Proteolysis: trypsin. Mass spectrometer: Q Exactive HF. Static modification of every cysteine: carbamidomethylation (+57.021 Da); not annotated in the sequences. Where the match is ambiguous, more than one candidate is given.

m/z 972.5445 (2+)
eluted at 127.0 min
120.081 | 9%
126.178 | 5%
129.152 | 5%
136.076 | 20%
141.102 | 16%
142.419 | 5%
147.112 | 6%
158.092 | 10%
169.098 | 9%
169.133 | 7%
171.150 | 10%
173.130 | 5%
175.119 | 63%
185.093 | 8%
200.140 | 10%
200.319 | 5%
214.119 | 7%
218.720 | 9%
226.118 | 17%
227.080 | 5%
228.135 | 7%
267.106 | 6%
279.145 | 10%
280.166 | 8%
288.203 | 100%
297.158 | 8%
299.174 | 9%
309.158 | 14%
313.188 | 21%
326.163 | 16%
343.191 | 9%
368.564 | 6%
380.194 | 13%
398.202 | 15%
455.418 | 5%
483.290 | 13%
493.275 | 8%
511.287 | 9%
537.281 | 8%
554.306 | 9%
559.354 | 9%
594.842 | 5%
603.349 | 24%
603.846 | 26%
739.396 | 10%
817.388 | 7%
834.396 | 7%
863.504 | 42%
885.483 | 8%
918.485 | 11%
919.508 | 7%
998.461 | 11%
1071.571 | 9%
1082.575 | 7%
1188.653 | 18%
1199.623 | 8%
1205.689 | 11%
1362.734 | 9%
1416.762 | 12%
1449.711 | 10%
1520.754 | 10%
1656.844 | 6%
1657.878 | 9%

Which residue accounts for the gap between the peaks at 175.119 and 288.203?
Subtraction gives 113.084, which matches the residue mass of leucine or isoleucine (L/I) (113.084).

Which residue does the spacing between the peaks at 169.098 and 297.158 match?
Observed difference: 128.060. Matching residue: glutamine (Q). Residue mass: 128.059.

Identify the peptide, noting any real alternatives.
#1 APQTLIDWRPIVHELR (prob. 0.99)

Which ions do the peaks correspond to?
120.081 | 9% none
126.178 | 5% none
129.152 | 5% none
136.076 | 20% none
141.102 | 16% a(2)
142.419 | 5% none
147.112 | 6% none
158.092 | 10% y(1)-NH3
169.098 | 9% b(2)
169.133 | 7% none
171.150 | 10% none
173.130 | 5% none
175.119 | 63% y(1)
185.093 | 8% none
200.140 | 10% none
200.319 | 5% none
214.119 | 7% none
218.720 | 9% none
226.118 | 17% internal-PQ
227.080 | 5% none
228.135 | 7% none
267.106 | 6% internal-HE
279.145 | 10% b(3)-H2O
280.166 | 8% none
288.203 | 100% y(2)
297.158 | 8% b(3)
299.174 | 9% none
309.158 | 14% none
313.188 | 21% none
326.163 | 16% none
343.191 | 9% none
368.564 | 6% none
380.194 | 13% b(4)-H2O
398.202 | 15% b(4)
455.418 | 5% none
483.290 | 13% a(5)
493.275 | 8% b(5)-H2O
511.287 | 9% b(5)
537.281 | 8% y(4)-NH3
554.306 | 9% y(4)
559.354 | 9% none
594.842 | 5% y(9)-NH3++
603.349 | 24% y(9)++
603.846 | 26% y(9)++ isotope
739.396 | 10% b(7)
817.388 | 7% none
834.396 | 7% none
863.504 | 42% y(7)
885.483 | 8% b(15)++
918.485 | 11% none
919.508 | 7% none
998.461 | 11% none
1071.571 | 9% none
1082.575 | 7% none
1188.653 | 18% y(9)-NH3
1199.623 | 8% none
1205.689 | 11% y(9)
1362.734 | 9% none
1416.762 | 12% y(11)-NH3
1449.711 | 10% none
1520.754 | 10% none
1656.844 | 6% none
1657.878 | 9% none

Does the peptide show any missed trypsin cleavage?
It has none.

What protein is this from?
Xaa-Pro aminopeptidase (pepP, B4F0P2, Proteus mirabilis), residues 156 to 171.